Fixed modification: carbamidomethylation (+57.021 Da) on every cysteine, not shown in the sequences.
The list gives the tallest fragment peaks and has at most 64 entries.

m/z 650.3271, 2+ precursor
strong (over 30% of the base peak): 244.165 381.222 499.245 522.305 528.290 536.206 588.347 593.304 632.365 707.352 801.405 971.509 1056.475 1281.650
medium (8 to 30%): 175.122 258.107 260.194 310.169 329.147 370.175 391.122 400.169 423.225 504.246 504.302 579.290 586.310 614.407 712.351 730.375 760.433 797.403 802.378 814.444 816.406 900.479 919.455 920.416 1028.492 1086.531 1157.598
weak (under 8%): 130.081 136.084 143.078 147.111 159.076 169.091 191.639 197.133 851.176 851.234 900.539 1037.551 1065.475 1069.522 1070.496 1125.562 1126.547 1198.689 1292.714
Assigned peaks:
* 147.111 = y1 +K
* 244.165 = y2 +P
* 381.222 = y3 +H
* 593.304 = y5 +PD
* 730.375 = y6 +H
* 801.405 = y7 +A
* 900.479 = y8 +V
* 971.509 = y9 +A
* 1086.531 = y10 +D
* 579.290 = y11 2+ +A
* 329.147 = b4
* 499.245 = b6 +AV
* 707.352 = b8 +AH
* 1056.475 = b11 +PDH
* 712.351 = y6-H2O
* 1069.522 = y10-NH3
* 1028.492 = a11
* 258.107 = int. AAD
Leading candidate: AAADAVAHPDHPK
Match confidence: very high, 99%
PTMs: none
Molecular formula: C56H86N18O18
Monoisotopic mass: 1298.6367 Da
Mass error: +2.2 ppm
Share of listed intensity explained: 43%
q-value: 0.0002

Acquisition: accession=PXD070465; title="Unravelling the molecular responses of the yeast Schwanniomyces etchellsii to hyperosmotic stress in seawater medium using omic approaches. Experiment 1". Schwanniomyces etchellsii was grown in freshwater-based (YPD) or seawater-based (SW-YPD) medium and sampled at different growth stages. Proteomes were compared to find molecular features behind its halotolerance. Conditions of this sample: organism: Schwanniomyces etchellsii; strain: CECT 11406; material: yeast cells. Digestion of the proteins employed trypsin. Source instrument: TripleTOF 6600+.